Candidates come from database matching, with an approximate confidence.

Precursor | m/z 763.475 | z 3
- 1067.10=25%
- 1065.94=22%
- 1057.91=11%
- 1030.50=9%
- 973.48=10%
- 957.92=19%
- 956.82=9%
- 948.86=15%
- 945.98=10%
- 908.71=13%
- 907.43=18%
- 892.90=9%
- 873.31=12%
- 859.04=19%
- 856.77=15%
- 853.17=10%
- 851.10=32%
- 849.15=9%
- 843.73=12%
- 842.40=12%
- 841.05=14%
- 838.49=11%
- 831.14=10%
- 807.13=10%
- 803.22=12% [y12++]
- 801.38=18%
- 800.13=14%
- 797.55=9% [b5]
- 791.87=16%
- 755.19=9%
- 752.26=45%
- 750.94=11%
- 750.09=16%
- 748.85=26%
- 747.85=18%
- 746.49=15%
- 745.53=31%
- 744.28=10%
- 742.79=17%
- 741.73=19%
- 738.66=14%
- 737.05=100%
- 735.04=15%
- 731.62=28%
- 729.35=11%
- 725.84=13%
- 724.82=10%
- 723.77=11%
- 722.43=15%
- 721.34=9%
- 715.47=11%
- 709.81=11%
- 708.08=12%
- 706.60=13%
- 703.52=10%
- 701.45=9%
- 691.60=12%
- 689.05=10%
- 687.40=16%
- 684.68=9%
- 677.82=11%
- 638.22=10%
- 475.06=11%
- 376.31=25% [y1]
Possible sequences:
1) [TMT6plex]-NLNLIFIVLETGRVTK[TMT6plex]	very likely, 85%
2) something else	long shot, 15%
Mods: a TMT 6/10/11-plex tag on the N-terminus and a TMT 6/10/11-plex tag on K16
Molecular formula: C100[13C]8H184N24[15N]2O27
Calculated mass: 2287.4033 Da
Bond coverage: 3 of 15
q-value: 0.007
From protein: SOSS complex subunit B1 (NABP2, Q9BQ15)
Residues: 16-31
Taxon: Homo sapiens
Neutral mass: 2287.403 Da
Order not shown by the fragments: N1-L4, F6-T15

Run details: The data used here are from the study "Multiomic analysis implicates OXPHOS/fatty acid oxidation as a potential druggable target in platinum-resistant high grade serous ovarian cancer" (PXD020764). Sample from Homo sapiens. Proteins were subjected to digestion with trypsin. Spectra were recorded on Orbitrap Fusion using CID fragmentation. The fragment scans are low resolution (about ±0.5 m/z).